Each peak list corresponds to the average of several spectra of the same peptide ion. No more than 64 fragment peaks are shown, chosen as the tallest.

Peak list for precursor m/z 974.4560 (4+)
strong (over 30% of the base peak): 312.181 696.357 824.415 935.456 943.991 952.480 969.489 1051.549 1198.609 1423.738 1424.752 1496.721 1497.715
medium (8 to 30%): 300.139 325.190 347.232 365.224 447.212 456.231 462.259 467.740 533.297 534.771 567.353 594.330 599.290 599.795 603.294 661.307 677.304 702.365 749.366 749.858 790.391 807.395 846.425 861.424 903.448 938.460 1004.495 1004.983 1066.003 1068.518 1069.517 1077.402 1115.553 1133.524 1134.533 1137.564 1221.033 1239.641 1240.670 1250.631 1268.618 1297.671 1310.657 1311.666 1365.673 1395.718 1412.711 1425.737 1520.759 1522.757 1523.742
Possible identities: {"GVPAMFVN(deam)GKYQLNPQGMDTSN(deam)MDVFVQQYADTVK": "65%", "GVPAMFVNGKYQLN(deam)PQGMDTSN(deam)MDVFVQQYADTVK": "15%", "GVPAMFVN(deam)GKYQLN(deam)PQGMDTSNMDVFVQQYADTVK": "10%"}
From protein: Thiol:disulfide interchange protein DsbA (dsbA, P0AEG4); Location: 168-202; Protein's organism: Escherichia coli
Explained peaks (best match): y10 (1198.609) | y8 (952.480) | y9 (1051.549) | y6 (696.357) | y8-NH3 (935.456) | y7 (824.415) | y4 (462.259) | y5 (533.297) | b14 (1520.759) | y12 (1412.711) | y7-NH3 (807.395) | int(PAMF) (447.212) | b6 (603.294) | int(PAM) (300.139) | b5 (456.231) | y3 (347.232) | y8-H2O++ (467.740) | y11 (1297.671) | int(PAMFVN(deam)) (661.307) | b7 (702.365) | b4 (325.190)

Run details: The specimen is from Escherichia coli. The data were collected using HCD fragmentation.